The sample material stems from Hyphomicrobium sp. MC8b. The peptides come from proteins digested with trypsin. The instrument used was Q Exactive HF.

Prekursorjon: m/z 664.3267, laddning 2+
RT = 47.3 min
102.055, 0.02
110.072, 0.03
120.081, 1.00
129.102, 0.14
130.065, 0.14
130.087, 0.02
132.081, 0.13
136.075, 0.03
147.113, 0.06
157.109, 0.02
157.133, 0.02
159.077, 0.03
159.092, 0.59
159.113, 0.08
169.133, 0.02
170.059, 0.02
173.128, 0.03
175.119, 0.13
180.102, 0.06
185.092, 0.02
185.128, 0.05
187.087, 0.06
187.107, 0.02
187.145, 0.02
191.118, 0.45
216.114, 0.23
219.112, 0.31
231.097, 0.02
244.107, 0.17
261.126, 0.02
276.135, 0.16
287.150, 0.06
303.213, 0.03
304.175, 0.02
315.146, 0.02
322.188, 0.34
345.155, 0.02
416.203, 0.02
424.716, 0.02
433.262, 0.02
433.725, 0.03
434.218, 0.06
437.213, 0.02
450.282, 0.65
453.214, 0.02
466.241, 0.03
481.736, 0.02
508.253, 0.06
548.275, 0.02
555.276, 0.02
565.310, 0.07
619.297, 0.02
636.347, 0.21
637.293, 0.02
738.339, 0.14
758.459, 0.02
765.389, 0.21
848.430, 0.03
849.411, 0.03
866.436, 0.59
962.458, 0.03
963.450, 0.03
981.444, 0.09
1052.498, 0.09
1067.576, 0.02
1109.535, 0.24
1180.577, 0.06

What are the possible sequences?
{"FAGWTEADFRK": "99%"}

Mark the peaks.
102.055 (imm(E)); 120.081 (imm(F)); 129.102 (y1-18); 130.087 (y1-17); 147.113 (y1); 159.092 (imm(W)); 191.118 (a2); 216.114 (int GW-28); 219.112 (b2); 231.097 (int TE); 244.107 (int GW); 276.135 (b3); 303.213 (y2); 304.175 (int FR); 315.146 (int AGW); 345.155 (int GWT); 424.716 (y7-18^2); 433.262 (y3-17); 433.725 (y7^2); 450.282 (y3); 555.276 (y9^2); 565.310 (y4); 636.347 (y5); 765.389 (y6); 848.430 (y7-18); 849.411 (y7-17); 866.436 (y7); 1109.535 (y9); 1180.577 (y10)

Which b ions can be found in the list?
b2 and b3.

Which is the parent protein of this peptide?
2,3,4,5-tetrahydropyridine-2,6-dicarboxylate N-succinyltransferase (dapD, A0A1I7MTI8, Hyphomicrobium facile), residues 93 to 103 (other genes whose proteins hold it: 1).

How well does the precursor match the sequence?
That is an error of +2.4 ppm, since the calculated m/z is 664.3251.

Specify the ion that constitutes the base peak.
m/z 120.081 represents imm(F), namely the immonium ion of phenylalanine.